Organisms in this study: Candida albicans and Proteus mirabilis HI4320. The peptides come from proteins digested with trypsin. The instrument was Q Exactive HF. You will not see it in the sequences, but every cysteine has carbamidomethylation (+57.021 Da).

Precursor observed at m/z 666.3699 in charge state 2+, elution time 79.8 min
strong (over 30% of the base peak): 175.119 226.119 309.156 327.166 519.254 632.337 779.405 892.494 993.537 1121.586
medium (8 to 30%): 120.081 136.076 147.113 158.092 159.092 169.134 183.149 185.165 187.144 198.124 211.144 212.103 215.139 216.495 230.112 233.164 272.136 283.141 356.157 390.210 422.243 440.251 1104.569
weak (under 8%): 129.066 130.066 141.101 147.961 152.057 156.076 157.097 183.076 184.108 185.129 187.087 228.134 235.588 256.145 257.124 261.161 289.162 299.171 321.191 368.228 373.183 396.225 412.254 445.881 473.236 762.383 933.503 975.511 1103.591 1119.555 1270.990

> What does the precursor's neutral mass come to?
1330.725 Da; that is (m/z − 1.00728) times 2.

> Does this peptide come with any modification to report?
Nope.

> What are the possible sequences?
{"LPQTIFIETNR": "almost certain"}

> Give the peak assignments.
imm F = 120.08, y1-NH3 = 158.09, y1 = 175.12, a2 = 183.15, internal TI-CO = 187.14, internal PQ-CO = 198.12, b2 = 211.14, internal QT-H2O = 212.10, internal TI = 215.14, internal PQ = 226.12, internal QT = 230.11, internal IF-CO = 233.16, internal IF = 261.16, y2-NH3 = 272.14, y2 = 289.16, internal PQT-H2O = 309.16, b3-H2O = 321.19, internal PQT = 327.17, y3-NH3 = 373.18, y3 = 390.21, a4 = 412.25, b4-H2O = 422.24, b4 = 440.25, y4 = 519.25, y5 = 632.34, y6-NH3 = 762.38, y6 = 779.41, y7 = 892.49, y8 = 993.54, y9-H2O = 1103.59, y9-NH3 = 1104.57, y9 = 1121.59

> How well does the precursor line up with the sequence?
Calculated m/z 666.3695 implies an error of +0.6 ppm.